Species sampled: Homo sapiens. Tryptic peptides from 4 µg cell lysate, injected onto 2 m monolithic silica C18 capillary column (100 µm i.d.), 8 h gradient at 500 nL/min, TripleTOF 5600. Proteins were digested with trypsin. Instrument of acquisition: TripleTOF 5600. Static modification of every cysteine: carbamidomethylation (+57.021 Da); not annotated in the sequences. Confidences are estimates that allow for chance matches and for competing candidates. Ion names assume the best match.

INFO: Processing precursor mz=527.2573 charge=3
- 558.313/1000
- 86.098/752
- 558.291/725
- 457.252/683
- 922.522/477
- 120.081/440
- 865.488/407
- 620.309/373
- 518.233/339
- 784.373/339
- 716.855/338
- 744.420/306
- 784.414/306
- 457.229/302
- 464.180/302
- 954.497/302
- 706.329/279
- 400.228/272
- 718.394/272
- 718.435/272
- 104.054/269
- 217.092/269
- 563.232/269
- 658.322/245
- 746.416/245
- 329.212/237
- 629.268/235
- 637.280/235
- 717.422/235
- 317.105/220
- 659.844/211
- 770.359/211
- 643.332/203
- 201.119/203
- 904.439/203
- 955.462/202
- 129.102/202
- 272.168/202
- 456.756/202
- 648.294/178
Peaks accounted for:
ion	m/z
y2	272.168
y4	400.228
y5	457.252
y6	558.291
y9	904.439
b3	317.105
b4	464.180
b6-H2O	658.322
immonium L/I	86.098
immonium F	120.081
Suggested sequence: SDNFVICSVTGAGPR (strong)
Intensity explained: 31%; Backbone bonds with an ion: 7 of 14; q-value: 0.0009; Source protein: Biorientation of chromosomes in cell division protein 1-like 1 (BOD1L1, Q8NFC6); Position in protein: 1736-1750; Species: Homo sapiens; Neutral mass: 1578.750 Da; Order not shown by the fragments: S1-N3, V5-I6, C7-V9, A12-G13, P14-R15